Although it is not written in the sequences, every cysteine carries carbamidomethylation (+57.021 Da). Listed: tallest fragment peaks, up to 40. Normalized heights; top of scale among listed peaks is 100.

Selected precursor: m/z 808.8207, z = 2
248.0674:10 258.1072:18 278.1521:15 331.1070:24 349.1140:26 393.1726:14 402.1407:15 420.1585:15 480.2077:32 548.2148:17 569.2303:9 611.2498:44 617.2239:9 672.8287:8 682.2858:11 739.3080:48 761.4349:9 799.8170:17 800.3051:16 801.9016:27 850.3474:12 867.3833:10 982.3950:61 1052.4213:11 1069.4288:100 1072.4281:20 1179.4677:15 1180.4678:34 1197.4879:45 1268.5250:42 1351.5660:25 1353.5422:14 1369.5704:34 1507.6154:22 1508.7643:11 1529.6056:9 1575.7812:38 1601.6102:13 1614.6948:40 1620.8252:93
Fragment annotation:
- 278.15: y2
- 393.17: y3
- 480.21: y4
- 611.25: y5
- 682.29: y6
- 739.31: y7
- 867.38: y8
- 982.40: y9
- 1069.43: y10
- 1197.49: y11
- 1268.53: y12
- 1369.57: y13
- 1529.61: y14
- 248.07: b2
- 349.11: b3
- 420.16: b4
- 548.21: b5
- 850.35: y8-NH3
- 1052.42: y10-NH3
- 1179.47: y11-H2O
- 1180.47: y11-NH3
- 1351.57: y13-H2O
- 331.11: b3-H2O
- 402.14: b4-H2O
- 617.22: b6-H2O
- 799.82: precursor-H2O^2+
- 800.31: precursor-NH3^2+
Call: SCTAQSDQGAMSDMK
Probability correct: 0.99
Close rivals: none
Modifications: only the fixed ones | Elemental formula: C60H101N19O27S3 | Intensity explained: 69% | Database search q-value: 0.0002 | Protein match: Reversion-inducing cysteine-rich protein with Kazal motifs (Reck, Q9Z0J1) | Residues: 369-383 | Residues whose order the peaks leave open: M14-K15

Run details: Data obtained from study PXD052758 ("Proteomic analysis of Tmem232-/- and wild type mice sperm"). The biological source of the sample is Mus musculus. The sample: material: sperm from caudal epididymis; time: 8 weeks old; multiplexed genotypes: Tmem232 knockout and wild type. Protease for the digest: trypsin. The data come from timsTOF Pro. Peaks come from MaxQuant's processed lists, in which most multiply charged fragments are given as 1+.